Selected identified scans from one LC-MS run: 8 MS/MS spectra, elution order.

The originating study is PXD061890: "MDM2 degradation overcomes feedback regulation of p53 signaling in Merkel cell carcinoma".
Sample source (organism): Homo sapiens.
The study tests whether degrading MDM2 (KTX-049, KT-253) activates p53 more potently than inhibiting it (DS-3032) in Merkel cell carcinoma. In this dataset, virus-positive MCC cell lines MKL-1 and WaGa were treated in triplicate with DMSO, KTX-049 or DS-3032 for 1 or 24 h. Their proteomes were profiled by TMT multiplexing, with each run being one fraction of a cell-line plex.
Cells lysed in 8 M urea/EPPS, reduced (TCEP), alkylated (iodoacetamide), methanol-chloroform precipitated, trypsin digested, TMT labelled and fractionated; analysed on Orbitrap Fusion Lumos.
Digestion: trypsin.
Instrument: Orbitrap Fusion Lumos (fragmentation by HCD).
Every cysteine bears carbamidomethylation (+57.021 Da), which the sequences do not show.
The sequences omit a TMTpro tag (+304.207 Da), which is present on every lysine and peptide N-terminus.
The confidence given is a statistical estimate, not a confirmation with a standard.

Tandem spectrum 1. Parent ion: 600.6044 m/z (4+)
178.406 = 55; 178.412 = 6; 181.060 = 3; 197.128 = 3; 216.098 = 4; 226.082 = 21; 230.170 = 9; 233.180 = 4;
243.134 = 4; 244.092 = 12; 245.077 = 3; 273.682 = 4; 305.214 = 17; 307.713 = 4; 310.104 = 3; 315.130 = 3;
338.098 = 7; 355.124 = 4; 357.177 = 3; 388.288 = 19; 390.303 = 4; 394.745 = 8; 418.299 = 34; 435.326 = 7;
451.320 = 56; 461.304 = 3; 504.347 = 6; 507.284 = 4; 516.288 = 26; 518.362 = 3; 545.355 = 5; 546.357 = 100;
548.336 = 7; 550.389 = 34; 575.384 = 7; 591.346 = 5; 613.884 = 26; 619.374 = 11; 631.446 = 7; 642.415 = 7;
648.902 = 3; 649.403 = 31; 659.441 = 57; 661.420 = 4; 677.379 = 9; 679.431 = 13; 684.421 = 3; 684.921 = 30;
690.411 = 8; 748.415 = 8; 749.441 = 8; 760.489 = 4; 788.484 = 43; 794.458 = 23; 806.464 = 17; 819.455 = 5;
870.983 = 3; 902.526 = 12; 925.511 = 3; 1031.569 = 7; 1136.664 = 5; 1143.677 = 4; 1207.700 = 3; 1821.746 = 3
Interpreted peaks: y1 +K at 451.320 | y2 +V at 550.389 | y3 +E at 679.431 | y4 +D at 794.458 | y5++ +K at 613.884 | y6++ +A at 649.403 | y7++ +A at 684.921 | y8++ +E at 749.441 | y9++ +N at 806.464 | y10++ +E at 870.983 | b1 +L at 418.299 | b2 +Q at 546.357 | b3 +I at 659.441 | b4 +E at 788.484 | b5 +N at 902.526 | b6 +E at 1031.569 | b11++ at 925.511 | y3-H2O at 661.420 | b3-NH3 at 642.415 | a1 at 390.303 | a2 at 518.362 | a3 at 631.446 | a4 at 760.489 | int EN-CO at 216.098 | int EN-H2O at 226.082 | int IE at 243.134 | int EN at 244.092 | int DE at 245.077 | int NEA at 315.130 | int IEN at 357.177 | int AK at 504.347 | int KD at 548.336 | int AAK at 575.384 | int AKD at 619.374 | int KDE at 677.379 | int AAKD at 690.411 | int AKDE at 748.415 | whole tag at 305.214
Proposed sequence: LQIENEAAKDEVK
Conf.: firm, 99%
Other candidates: -
Modifications: only the fixed ones
Theoretical neutral mass: 2398.3889 Da
Mass error: -0.2 ppm
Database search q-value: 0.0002

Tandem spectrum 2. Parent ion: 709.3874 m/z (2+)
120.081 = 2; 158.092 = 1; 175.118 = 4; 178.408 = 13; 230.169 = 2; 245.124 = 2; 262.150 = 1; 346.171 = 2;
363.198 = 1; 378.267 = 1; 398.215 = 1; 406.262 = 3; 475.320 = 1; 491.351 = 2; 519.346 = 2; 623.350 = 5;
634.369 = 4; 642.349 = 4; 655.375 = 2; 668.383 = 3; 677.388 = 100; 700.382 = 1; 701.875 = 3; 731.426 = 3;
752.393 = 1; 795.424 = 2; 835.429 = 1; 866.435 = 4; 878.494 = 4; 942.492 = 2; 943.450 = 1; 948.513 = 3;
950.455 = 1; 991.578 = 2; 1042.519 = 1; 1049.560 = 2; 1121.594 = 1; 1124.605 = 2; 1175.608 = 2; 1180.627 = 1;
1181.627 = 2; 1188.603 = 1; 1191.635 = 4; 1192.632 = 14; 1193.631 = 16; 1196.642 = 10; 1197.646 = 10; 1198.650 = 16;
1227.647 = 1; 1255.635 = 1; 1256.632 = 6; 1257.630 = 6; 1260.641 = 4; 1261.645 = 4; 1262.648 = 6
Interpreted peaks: y1 +R at 175.118 | y2 +S at 262.150 | y3 +T at 363.198 | y5 +FI at 623.350 | y6 +E at 752.393 | b1 +T at 406.262 | b2 +L at 519.346 | b4 +M[Oxidation]E at 795.424 | b5 +F at 942.492 | y1-NH3 at 158.092 | y2-NH3 at 245.124 | y3-NH3 at 346.171 | y7-CH4SO at 835.429 | y8-CH4SO at 948.513 | b4-CH4SO at 731.426 | b5-CH4SO at 878.494 | b6-CH4SO at 991.578 | a1 at 378.267 | a2 at 491.351 | precursor-CH4SO++ at 677.388 | precursor-H2O++ at 700.382 | imm F at 120.081
Proposed sequence: TLM[Oxidation]EFITSR
Conf.: good, 90%
Other candidates: -
Modifications: oxidation on M3
Theoretical neutral mass: 1416.7607 Da
Mass error: -0.3 ppm
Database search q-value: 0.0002

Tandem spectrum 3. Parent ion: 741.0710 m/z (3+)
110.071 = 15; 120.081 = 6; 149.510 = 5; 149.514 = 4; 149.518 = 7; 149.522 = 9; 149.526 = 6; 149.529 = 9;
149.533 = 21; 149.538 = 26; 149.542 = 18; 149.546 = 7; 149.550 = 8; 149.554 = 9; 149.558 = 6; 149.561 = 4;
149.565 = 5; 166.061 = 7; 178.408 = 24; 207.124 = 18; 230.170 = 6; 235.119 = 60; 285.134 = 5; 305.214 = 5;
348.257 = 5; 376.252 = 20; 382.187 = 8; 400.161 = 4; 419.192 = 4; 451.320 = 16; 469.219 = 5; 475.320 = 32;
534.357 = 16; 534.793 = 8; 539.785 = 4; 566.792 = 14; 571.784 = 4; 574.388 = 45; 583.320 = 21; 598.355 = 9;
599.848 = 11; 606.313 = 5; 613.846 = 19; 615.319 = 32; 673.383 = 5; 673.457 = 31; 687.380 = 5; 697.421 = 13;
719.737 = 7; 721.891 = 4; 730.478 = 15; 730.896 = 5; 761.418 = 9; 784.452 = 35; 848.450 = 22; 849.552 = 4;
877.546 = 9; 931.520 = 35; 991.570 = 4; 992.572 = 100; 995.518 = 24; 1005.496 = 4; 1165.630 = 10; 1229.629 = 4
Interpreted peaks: y1 +K at 451.320 | y2 +M[Oxidation] at 598.355 | y3 +Y at 761.418 | y4 +S at 848.450 | y5 +F at 995.518 | y6++ +H at 566.792 | y7 +P at 1229.629 | y7++ at 615.319 | b1 +A at 376.252 | b2 +V at 475.320 | b3 +V at 574.388 | b4 +V at 673.457 | b5 +G at 730.478 | b6 +F at 877.546 | b7 +D at 992.572 | b9++ +PH at 613.846 | b10++ +F at 687.380 | b11++ +S at 730.896 | y2-CH4SO at 534.357 | y3-CH4SO at 697.421 | y4-CH4SO at 784.452 | y5-CH4SO at 931.520 | y6-CH4SO++ at 534.793 | y7-CH4SO at 1165.630 | y7-CH4SO++ at 583.320 | y7-H2O++ at 606.313 | b11-H2O++ at 721.891 | a1 at 348.257 | a6 at 849.552 | precursor-CH4SO+++ at 719.737 | int PH-CO at 207.124 | int PH at 235.119 | int HF at 285.134 | int PHF at 382.187 | int VGFD at 419.192 | int PHFS at 469.219 | imm H at 110.071 | imm F at 120.081 | whole tag at 305.214
Proposed sequence: AVVVGFDPHFSYM[Oxidation]K
Conf.: firm, 99%
Other candidates: -
Modifications: oxidation on M13
Theoretical neutral mass: 2220.1898 Da
Mass error: +0.6 ppm
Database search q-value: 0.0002

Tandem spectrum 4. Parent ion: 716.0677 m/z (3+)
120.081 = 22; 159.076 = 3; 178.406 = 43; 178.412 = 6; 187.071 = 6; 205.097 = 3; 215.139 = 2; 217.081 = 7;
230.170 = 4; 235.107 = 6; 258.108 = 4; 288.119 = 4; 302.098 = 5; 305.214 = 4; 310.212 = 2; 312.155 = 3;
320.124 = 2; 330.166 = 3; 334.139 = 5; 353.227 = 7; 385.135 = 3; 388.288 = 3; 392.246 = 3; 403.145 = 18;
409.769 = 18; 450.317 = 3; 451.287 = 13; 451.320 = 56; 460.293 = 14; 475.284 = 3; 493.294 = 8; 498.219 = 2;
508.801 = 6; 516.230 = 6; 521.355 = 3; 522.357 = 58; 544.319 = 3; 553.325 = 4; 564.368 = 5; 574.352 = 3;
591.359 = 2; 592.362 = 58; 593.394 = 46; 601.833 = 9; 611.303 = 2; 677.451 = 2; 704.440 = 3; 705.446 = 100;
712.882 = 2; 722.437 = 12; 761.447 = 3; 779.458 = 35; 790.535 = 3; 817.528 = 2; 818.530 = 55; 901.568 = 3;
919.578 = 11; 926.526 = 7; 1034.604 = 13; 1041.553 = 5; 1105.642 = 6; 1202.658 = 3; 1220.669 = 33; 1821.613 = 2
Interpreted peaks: y1 +K at 451.320 | y2 +A at 522.357 | y3 +A at 593.394 | y4 +E at 722.437 | y5 +G at 779.458 | y6 +F at 926.526 | y7 +D at 1041.553 | b1 +S at 392.246 | b2 +T at 493.294 | b3 +V at 592.362 | b4 +L at 705.446 | b5 +L at 818.530 | b6 +T at 919.578 | b7 +D at 1034.604 | b8 +A at 1105.642 | b9 +D at 1220.669 | y5-H2O at 761.447 | b2-H2O at 475.284 | b3-H2O at 574.352 | b6-H2O at 901.568 | b9-H2O at 1202.658 | a3 at 564.368 | a4 at 677.451 | a5 at 790.535 | int DA-CO at 159.076 | int DA at 187.071 | int FG at 205.097 | int LT at 215.139 | int TD at 217.081 | int GEA at 258.108 | int TDA at 288.119 | int DAD at 302.098 | int LTD-H2O at 312.155 | int DFG at 320.124 | int LTD at 330.166 | int ADF at 334.139 | int TDAD at 403.145 | imm F at 120.081 | whole tag at 305.214
Proposed sequence: STVLLTDADFGEAAK
Conf.: firm, 99%
Other candidates: -
Modifications: only the fixed ones
Theoretical neutral mass: 2145.1814 Da
Mass error: -0.1 ppm
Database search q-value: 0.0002

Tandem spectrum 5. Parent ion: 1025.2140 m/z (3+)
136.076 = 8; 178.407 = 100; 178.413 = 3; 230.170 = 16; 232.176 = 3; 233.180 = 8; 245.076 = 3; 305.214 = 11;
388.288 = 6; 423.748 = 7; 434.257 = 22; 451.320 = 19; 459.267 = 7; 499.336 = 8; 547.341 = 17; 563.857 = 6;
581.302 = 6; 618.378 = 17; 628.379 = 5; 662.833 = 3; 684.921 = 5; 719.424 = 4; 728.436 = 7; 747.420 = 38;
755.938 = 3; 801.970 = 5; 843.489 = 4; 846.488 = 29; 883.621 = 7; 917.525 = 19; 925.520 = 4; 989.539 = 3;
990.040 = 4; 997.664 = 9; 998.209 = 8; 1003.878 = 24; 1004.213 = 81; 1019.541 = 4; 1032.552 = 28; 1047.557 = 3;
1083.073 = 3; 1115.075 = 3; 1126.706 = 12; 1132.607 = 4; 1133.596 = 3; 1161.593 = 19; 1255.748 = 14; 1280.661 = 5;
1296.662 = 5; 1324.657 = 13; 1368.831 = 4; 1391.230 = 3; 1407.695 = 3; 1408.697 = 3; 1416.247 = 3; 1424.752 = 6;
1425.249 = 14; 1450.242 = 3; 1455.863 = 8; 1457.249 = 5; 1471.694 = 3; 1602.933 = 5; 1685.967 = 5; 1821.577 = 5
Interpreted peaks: y1 +K at 451.320 | y2 +K at 883.621 | y3 +N at 997.664 | y3++ at 499.336 | y4 +E at 1126.706 | y4++ at 563.857 | y5 +E at 1255.748 | y5++ at 628.379 | y6 +L at 1368.831 | y6++ at 684.921 | y7 +S at 1455.863 | y7++ at 728.436 | y8 +F at 1602.933 | y8++ at 801.970 | b1 +E at 434.257 | b2 +L at 547.341 | b3 +A at 618.378 | b4 +E at 747.420 | b5 +V at 846.488 | b6 +A at 917.525 | b7 +D at 1032.552 | b8 +E at 1161.593 | b9 +Y at 1324.657 | b10 +M[Oxidation] at 1471.694 | y7-H2O++ at 719.424 | y9-CH4SO at 1685.967 | b10-CH4SO at 1407.695 | a8 at 1133.596 | a9 at 1296.662 | precursor-CH4SO+++ at 1003.878 | precursor-NH3+++ at 1019.541 | int DE at 245.076 | imm Y at 136.076 | whole tag at 305.214 | precursor-CH4SO+++ 13C at 1004.213 | b10-CH4SO 13C at 1408.697
Proposed sequence: ELAEVADEYM[Oxidation]FSLEENKK
Conf.: firm, 99%
Other candidates: -
Modifications: oxidation on M10
Theoretical neutral mass: 3072.6147 Da
Mass error: +1.8 ppm
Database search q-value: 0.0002

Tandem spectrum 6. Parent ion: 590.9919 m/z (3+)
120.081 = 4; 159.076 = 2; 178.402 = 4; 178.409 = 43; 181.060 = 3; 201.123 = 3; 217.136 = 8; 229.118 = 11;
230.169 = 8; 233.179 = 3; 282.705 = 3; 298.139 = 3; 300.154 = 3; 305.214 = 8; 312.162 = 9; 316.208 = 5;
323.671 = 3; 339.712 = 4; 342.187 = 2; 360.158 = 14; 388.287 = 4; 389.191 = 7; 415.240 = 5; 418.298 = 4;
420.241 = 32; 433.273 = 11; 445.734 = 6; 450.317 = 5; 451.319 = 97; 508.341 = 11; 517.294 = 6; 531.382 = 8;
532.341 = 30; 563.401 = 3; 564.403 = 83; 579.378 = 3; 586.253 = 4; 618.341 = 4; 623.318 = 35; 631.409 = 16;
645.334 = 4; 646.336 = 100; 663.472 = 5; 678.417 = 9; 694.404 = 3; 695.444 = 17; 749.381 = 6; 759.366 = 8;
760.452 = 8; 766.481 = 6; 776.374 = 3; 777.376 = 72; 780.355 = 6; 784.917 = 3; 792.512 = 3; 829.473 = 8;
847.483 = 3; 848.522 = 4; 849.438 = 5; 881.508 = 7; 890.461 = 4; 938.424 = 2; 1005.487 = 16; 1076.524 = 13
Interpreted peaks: y1 +K at 451.319 | y2 +L at 564.403 | y2++ at 282.705 | y3 +M at 695.444 | y4 +A at 766.481 | y5 +D at 881.508 | b1 +D at 420.241 | b2 +P at 517.294 | b3 +E at 646.336 | b4 +M at 777.376 | b5 +L at 890.461 | b6 +D at 1005.487 | b7 +A at 1076.524 | y3-NH3 at 678.417 | y3-NH3++ at 339.712 | b4-H2O at 759.366 | a3 at 618.341 | a4 at 749.381 | int LD-CO at 201.123 | int LD at 229.118 | int LDA at 300.154 | int MLD at 360.158 | int PEMLD at 586.253 | whole tag at 305.214
Proposed sequence: DPEMLDAMLK
Conf.: firm, 99%
Other candidates: -
Modifications: only the fixed ones
Theoretical neutral mass: 1769.9553 Da
Mass error: -0.8 ppm
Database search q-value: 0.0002

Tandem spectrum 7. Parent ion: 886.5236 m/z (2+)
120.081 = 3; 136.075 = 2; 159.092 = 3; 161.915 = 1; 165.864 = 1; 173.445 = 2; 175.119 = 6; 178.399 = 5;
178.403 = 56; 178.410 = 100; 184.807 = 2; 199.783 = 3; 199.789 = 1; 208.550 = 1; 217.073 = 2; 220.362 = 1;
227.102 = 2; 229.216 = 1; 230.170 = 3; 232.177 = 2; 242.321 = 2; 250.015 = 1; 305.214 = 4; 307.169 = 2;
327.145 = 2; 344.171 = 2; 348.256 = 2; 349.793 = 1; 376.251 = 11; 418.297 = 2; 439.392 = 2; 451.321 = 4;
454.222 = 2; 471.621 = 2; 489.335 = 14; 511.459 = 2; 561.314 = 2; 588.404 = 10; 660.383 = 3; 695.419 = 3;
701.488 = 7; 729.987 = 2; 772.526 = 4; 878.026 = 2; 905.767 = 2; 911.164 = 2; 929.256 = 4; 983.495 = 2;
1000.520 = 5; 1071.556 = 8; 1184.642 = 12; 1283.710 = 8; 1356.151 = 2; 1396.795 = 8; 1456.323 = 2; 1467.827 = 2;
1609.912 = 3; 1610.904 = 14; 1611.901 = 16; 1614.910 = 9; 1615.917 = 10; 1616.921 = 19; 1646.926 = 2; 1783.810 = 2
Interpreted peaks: y1 +R at 175.119 | y4 +SLW at 561.314 | y5 +V at 660.383 | y8 +NPE at 1000.520 | y9 +A at 1071.556 | y10 +L at 1184.642 | y11 +V at 1283.710 | y12 +L at 1396.795 | b1 +A at 376.251 | b2 +L at 489.335 | b3 +V at 588.404 | b4 +L at 701.488 | b5 +A at 772.526 | y2-NH3 at 344.171 | y8-NH3 at 983.495 | a1 at 348.256 | imm W at 159.092 | whole tag at 305.214
Proposed sequence: ALVLANPEVSLWR
Conf.: firm, 99%
Other candidates: -
Modifications: only the fixed ones
Theoretical neutral mass: 1771.0317 Da
Mass error: +0.5 ppm
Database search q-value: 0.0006

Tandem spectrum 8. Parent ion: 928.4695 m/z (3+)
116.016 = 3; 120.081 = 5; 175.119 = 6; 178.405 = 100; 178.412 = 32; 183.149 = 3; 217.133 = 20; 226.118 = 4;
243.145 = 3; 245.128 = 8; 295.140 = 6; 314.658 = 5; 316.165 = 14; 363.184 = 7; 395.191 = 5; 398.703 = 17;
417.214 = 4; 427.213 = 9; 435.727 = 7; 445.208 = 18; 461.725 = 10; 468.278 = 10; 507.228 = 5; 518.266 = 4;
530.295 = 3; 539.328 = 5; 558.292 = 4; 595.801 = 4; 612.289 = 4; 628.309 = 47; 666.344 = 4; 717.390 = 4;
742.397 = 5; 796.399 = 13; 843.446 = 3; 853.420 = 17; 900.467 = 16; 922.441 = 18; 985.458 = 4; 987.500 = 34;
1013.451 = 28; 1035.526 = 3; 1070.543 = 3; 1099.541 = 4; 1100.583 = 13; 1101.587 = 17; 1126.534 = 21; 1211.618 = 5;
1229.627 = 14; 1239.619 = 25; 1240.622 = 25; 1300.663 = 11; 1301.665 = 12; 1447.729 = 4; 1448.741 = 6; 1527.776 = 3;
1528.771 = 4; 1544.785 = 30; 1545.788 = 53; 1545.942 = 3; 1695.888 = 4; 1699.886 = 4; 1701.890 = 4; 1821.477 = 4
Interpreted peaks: y1 +R at 175.119 | y6 at 742.397 | y7 +T at 843.446 | y8 +G at 900.467 | y9 +S at 987.500 | y10 +I at 1100.583 | y11 +E at 1229.627 | y12 +A at 1300.663 | y13 +F at 1447.729 | y14 +P at 1544.785 | b1 +Y at 468.278 | b2 +C at 628.309 | b4 +PA at 796.399 | b5 +G at 853.420 | b6 +C at 1013.451 | b7 +L at 1126.534 | b8 +L at 1239.619 | y5-NH3 at 612.289 | y11-H2O at 1211.618 | a6 at 985.458 | int PF-CO at 217.133 | int PAG at 226.118 | int PF at 245.128 | int PFA at 316.165 | int PFAE at 445.208 | int PFAEI at 558.292 | imm F at 120.081 | y10 13C at 1101.587 | b8 13C at 1240.622 | y12 13C at 1301.665 | y13 13C at 1448.741 | y14 13C at 1545.788
Proposed sequence: YCPAGCLLPFAEISGTIPHGYR
Conf.: firm, 99%
Other candidates: -
Modifications: only the fixed ones
Theoretical neutral mass: 2782.3896 Da
Mass error: -1.0 ppm
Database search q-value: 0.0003